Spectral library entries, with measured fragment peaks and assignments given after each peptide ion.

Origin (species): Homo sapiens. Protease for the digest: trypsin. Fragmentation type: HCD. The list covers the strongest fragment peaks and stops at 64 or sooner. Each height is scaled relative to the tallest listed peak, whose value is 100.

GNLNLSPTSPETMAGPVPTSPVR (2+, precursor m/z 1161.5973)
(129.102,5); (138.055,11);
(172.072,27) b2; (175.119,14) y1;
(183.112,5) LS-H2O internal; (200.141,11) NL-CO internal;
(201.124,4) LS internal; (204.086,5);
(228.135,30) NL internal; (240.134,13);
(250.120,4); (259.102,4);
(268.129,12) b3-NH3; (285.156,21) b3;
(286.140,4) SPT internal; (337.151,12);
(354.176,6); (355.158,3);
(371.242,5) y3; (372.188,5);
(382.172,17) b4-NH3; (399.199,14) b4;
(406.167,3); (424.181,4);
(450.235,12); (458.273,11) y4;
(467.258,12); (469.204,11);
(478.230,5); (486.232,4);
(495.257,15) b5-NH3; (512.289,21) b5;
(537.270,11); (547.253,11);
(554.293,4); (564.278,4);
(565.261,11); (581.309,4) b6-H2O;
(582.290,25) b6-NH3; (599.310,17) b6;
(639.338,4) y6-NH3; (656.259,4);
(656.374,76) y6; (657.369,26);
(658.356,4); (721.132,3);
(852.493,20) y8; (862.938,12);
(867.432,3) b9-NH3; (909.517,47) y9;
(980.553,30) y10; (1111.588,17) y11;
(1112.605,5); (1150.651,5);
(1212.645,22) y12; (1438.740,76) y14;
(1492.827,3); (1525.751,16) y15;
(1626.811,6) y16; (1627.779,4);
(1705.843,6) y17-H2O; (1723.874,100) y17;
(1810.914,33) y18; (1811.888,28)
Match probability: 99%

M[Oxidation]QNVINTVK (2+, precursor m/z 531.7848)
(129.102,24) y1-H2O; (130.086,21) y1-NH3;
(136.075,4); (147.113,42) y1;
(165.069,58); (169.134,48);
(175.118,11); (184.070,8);
(186.123,7) NV-CO internal; (195.075,9);
(197.128,28); (198.087,4) NT-H2O internal;
(201.123,4) TV internal; (212.103,22) b2-CH4SO;
(214.118,4) NV internal; (216.098,4) NT internal;
(229.118,4); (246.181,23) y2;
(247.110,15); (259.075,17) b2-NH3;
(276.101,40) b2; (281.086,10);
(286.140,11); (326.145,13) b3-CH4SO;
(329.179,4) INT internal; (335.134,4);
(347.229,19) y3; (380.155,4);
(390.142,18) b3; (410.237,8);
(416.259,41); (444.247,7) y4-NH3;
(449.260,4) y8-H2O++; (461.216,8) a4;
(461.273,57) y4; (463.258,10);
(464.958,17); (465.949,10);
(482.263,8); (482.761,15);
(483.254,8); (489.211,28) b4;
(491.273,18); (499.785,36) precursor-CH4SO++;
(505.253,4); (514.265,33);
(521.270,15); (523.274,27) precursor-NH3++;
(574.358,78) y5; (635.314,9);
(636.315,10); (672.389,8);
(672.886,11); (673.422,46) y6;
(751.338,9); (782.353,7);
(787.465,100) y7; (863.421,12);
(864.426,40); (898.500,29) y8-NH3;
(915.520,11) y8; (925.503,13);
(926.491,20); (963.494,12)
Match probability: 99%

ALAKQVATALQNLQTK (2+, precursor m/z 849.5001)
(129.102,100) y1-H2O; (130.086,3) y1-NH3;
(147.113,7) y1; (157.133,24) a2;
(185.128,29) b2; (195.113,3);
(200.139,68) AK internal; (212.139,3);
(222.123,5); (228.134,8) QV internal;
(230.150,3) y2-H2O; (239.150,4);
(240.134,3); (242.150,6) LQ internal;
(243.108,5) QN internal; (248.160,16) y2;
(256.165,12) b3; (257.160,4) KQ internal;
(299.171,5) QVA internal; (310.187,5);
(311.171,3); (313.223,3) LAK internal;
(328.198,8) AKQ internal; (339.166,4);
(356.192,11) LQN internal; (356.227,5) KQV internal;
(358.208,11) y3-H2O; (359.192,11) y3-NH3;
(376.218,13) y3; (384.225,4);
(384.260,11) b4; (401.287,8);
(427.265,9) AKQV internal; (436.218,3);
(454.228,4); (469.276,3) LQNL internal;
(489.303,12) y4; (494.308,17) b5-H2O;
(495.293,4) b5-NH3; (498.302,4);
(512.318,35) b5; (540.314,4);
(583.390,4) a6; (586.318,3) y5-NH3;
(603.345,20) y5; (611.387,15) b6;
(682.424,7) b7; (712.392,5);
(714.377,7) y6-NH3; (731.404,13) y6;
(783.472,5) b8; (811.468,3);
(844.487,13) y7; (854.509,5) b9;
(915.525,15) y8; (967.590,4) b10;
(1016.572,22) y9; (1069.600,3) y10-H2O;
(1070.587,5) y10-NH3; (1087.609,39) y10;
(1169.660,3) y11-NH3; (1186.677,28) y11;
(1297.710,12) y12-NH3; (1314.736,16) y12
Match probability: 99%

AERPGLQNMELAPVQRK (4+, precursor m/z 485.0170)
(101.072,16) Imm-Q; (102.055,13) Imm-E;
(104.053,12) Imm-M; (110.072,6);
(120.081,10); (129.066,4);
(129.103,24) y1-H2O; (130.087,13) y1-NH3;
(133.086,6); (145.050,5);
(147.113,20) y1; (155.082,4) PG internal;
(169.135,4) PV-CO internal; (170.093,5) b3-H2O++;
(173.092,12) a2; (197.130,6) PV internal;
(215.141,7) EL-CO internal; (218.096,5) NM-CO internal;
(243.110,5) QN internal; (243.134,5) EL internal;
(246.090,15) NM internal; (261.091,13) ME internal;
(298.680,52); (312.678,10) b6++;
(314.202,45) y5++; (321.189,5);
(349.722,18) y6++; (357.189,13) b3;
(375.134,14) NME internal; (376.706,14) b7++;
(379.215,24); (406.261,5) y7++;
(431.277,5) y3; (433.729,11) b8++;
(452.737,4); (453.241,5);
(461.774,15) y8-H2O++; (470.783,11) y8++;
(471.279,6); (480.259,4);
(499.240,4) b9++; (499.303,6);
(511.264,28) b5; (530.341,12) y4;
(536.301,5) y9++; (552.317,5);
(566.332,9); (567.319,6);
(573.294,11); (573.794,13);
(593.322,5) y10++; (593.829,6);
(595.813,6); (596.349,17) a6;
(624.350,40) b6; (627.397,100) y5;
(648.840,16) y11-NH3++; (669.346,4);
(698.435,35) y6; (752.401,13) b7;
(757.423,27); (811.515,15) y7;
(866.445,16) b8; (940.552,13) y8
Match probability: 99%